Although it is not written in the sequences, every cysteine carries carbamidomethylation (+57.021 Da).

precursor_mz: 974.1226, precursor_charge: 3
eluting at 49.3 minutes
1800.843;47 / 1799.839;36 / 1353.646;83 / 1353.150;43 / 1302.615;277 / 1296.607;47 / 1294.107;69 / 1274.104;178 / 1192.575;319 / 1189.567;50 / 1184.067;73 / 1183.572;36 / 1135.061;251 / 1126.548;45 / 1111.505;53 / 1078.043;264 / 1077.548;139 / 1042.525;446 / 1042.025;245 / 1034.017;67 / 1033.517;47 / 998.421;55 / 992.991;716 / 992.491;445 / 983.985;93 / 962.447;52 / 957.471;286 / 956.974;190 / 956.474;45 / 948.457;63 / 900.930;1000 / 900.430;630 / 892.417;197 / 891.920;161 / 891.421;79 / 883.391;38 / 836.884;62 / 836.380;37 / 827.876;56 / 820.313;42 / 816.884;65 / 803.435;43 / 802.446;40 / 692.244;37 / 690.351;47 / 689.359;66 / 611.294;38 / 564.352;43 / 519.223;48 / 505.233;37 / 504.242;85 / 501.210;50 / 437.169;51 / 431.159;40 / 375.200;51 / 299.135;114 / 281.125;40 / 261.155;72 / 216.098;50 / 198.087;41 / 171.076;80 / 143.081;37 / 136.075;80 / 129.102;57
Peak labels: 261.16 -> y2, 375.20 -> y3, 504.24 -> y4, 689.36 -> y6, 802.45 -> y7, 1189.57 -> y10, 1799.84 -> y17, 900.43 -> y17++, 956.97 -> y18++, 992.49 -> y19++, 1042.03 -> y20++, 1077.55 -> y21++, 1135.06 -> y22++, 1192.58 -> y23++, 1274.10 -> y24++, 1302.62 -> y25++, 1353.15 -> y26++, 216.10 -> b3, 129.10 -> y1-H2O, 1042.53 -> y9-H2O, 891.42 -> y17-H2O++, 891.92 -> y17-NH3++, 948.46 -> y18-NH3++, 983.99 -> y19-NH3++, 1033.52 -> y20-NH3++, 1126.55 -> y22-NH3++, 1183.57 -> y23-H2O++, 1184.07 -> y23-NH3++, 1294.11 -> y25-NH3++, 198.09 -> b3-H2O, 299.14 -> b4-H2O, 519.22 -> b6-H2O, 820.31 -> b9-H2O, 437.17 -> int(TGYD), 136.08 -> Imm-Y, 892.42 -> y17-NH3++ iso1, 900.93 -> y17++ iso1, 957.47 -> y18++ iso1, 992.99 -> y19++ iso1, 1034.02 -> y20-NH3++ iso1, 1078.04 -> y21++ iso1, 1353.65 -> y26++ iso1, 1800.84 -> y17 iso1
ID: GASTGYDN[Deamidated]AVALPAGGRGDEEELGKENNK
Conf.: 85%
PTMs: deamidation on N8
Calculated mass: 2919.3482 Da
Error: -0.8 ppm
Backbone bonds with an ion: 16 of 28
Precursor neutral mass: 2919.346 Da

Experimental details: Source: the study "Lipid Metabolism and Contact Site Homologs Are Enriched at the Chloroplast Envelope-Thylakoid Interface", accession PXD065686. Species sampled: Lathyrus oleraceus. Experimental condition: material: chloroplast membrane fraction; extract: sucrose gradient membrane fraction, in-gel tryptic digest. Enzymatic digestion was performed using trypsin. Spectrometer: Orbitrap Eclipse.